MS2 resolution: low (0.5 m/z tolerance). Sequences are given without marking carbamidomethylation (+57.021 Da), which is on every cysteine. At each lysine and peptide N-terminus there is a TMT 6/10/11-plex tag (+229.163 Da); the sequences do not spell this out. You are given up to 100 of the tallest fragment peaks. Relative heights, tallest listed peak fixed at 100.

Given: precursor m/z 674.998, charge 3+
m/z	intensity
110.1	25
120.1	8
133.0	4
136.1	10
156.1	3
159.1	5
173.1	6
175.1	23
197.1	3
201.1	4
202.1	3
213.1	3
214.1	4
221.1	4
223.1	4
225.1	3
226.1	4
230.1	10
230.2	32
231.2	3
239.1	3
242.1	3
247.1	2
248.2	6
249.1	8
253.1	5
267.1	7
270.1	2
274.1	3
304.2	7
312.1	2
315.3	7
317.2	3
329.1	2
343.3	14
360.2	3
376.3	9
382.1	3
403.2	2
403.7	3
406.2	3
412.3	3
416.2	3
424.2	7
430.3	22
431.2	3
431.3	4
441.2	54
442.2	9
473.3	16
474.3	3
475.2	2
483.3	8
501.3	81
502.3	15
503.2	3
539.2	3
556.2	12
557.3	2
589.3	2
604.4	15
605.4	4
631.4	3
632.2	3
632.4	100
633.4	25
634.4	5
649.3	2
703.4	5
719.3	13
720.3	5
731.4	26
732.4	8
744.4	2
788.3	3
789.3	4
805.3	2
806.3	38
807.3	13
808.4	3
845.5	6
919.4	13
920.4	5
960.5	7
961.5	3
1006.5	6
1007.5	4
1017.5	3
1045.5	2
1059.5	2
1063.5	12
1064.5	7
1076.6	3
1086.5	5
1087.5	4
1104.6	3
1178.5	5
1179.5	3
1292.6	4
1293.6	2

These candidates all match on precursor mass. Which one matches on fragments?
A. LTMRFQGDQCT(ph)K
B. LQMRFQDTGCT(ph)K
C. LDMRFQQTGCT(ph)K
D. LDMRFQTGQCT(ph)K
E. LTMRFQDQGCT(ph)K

LTMRFQGDQCT(ph)K, choice A. Matched b and y fragment ions: 12 for A, 4 for B, 5 for C, 7 for D and 7 for E.

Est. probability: 0.90
Interpreted peaks:
376.3: y1
845.5: y4
960.5: y5
1017.5: y6
1292.6: y8
343.3: b1
731.4: b4
1006.5: b6
1063.5: b7
1178.5: b8
230.2: y2-H3PO4^2
919.4: y6-H3PO4
315.3: a1
120.1: imm F
732.4: b4 iso1
920.4: y6-H3PO4 iso1
961.5: y5 iso1
1007.5: b6 iso1
1064.5: b7 iso1
1179.5: b8 iso1
1293.6: y8 iso1